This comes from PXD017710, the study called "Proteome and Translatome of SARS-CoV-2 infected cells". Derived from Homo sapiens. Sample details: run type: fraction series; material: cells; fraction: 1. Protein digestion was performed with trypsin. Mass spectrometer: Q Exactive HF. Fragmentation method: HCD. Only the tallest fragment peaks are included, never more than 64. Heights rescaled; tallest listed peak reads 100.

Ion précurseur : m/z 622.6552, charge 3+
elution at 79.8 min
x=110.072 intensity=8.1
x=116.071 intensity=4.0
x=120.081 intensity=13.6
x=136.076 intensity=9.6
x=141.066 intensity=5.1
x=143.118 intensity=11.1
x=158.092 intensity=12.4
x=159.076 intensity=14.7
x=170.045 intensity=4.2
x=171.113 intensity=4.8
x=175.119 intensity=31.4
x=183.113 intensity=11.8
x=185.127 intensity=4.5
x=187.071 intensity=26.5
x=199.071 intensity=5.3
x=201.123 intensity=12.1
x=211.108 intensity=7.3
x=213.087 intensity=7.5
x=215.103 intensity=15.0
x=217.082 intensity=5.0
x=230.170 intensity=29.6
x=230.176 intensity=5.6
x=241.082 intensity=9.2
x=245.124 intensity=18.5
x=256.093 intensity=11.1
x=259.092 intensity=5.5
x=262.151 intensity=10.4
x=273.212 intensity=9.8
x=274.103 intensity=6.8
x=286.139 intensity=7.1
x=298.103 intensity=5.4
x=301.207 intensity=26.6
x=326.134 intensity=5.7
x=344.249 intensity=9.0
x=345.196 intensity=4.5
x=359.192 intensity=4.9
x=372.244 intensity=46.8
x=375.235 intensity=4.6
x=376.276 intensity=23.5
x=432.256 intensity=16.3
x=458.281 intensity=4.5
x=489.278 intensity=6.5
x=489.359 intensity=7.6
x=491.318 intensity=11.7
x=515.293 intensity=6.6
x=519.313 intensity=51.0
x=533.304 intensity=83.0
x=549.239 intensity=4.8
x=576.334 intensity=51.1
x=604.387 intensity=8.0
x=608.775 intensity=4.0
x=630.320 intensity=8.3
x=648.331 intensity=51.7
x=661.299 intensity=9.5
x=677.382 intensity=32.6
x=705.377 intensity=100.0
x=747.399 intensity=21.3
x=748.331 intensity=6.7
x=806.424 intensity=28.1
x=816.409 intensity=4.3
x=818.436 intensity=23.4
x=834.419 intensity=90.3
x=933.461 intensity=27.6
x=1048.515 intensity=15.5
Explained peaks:
* 120.081 = Imm-F
* 141.066 = internal TG-H2O
* 143.118 = internal AV-CO
* 158.092 = y1-NH3
* 159.076 = internal TG
* 171.113 = internal AV
* 175.119 = y1
* 183.113 = internal IS-H2O
* 187.071 = internal GE
* 199.071 = internal DT-H2O
* 201.123 = internal IS
* 215.103 = internal VD
* 217.082 = internal DT
* 230.170 = cleaved tag
* 241.082 = internal EE-H2O
* 245.124 = y2-NH3
* 256.093 = internal DTG-H2O
* 259.092 = internal EE
* 262.151 = y2
* 273.212 = a1
* 274.103 = internal DTG
* 286.139 = internal VDA
* 301.207 = b1
* 344.249 = a2
* 359.192 = internal TGIS
* 372.244 = b2
* 375.235 = y3
* 432.256 = y4
* 491.318 = a3
* 515.293 = y5-H2O
* 519.313 = b3
* 533.304 = y5
* 576.334 = b4
* 630.320 = y6-H2O
* 648.331 = y6
* 677.382 = a5
* 705.377 = b5
* 747.399 = y7
* 806.424 = a6
* 816.409 = b6-H2O
* 818.436 = y8
* 834.419 = b6
* 933.461 = y9
* 1048.515 = b8
Proposed peptides:
  [+229.1629]-AAFGEEVDAVDTGISR	99%
Mods: a TMT 6/10/11-plex tag on the N-terminus; Formula: C77[13C]4H129N20[15N]O29; Monoisotopic mass: 1864.9370 Da; Explained intensity: 87%; Cleavages seen: 15 of 15; Protein match: DNA fragmentation factor subunit alpha (DFFA, O00273)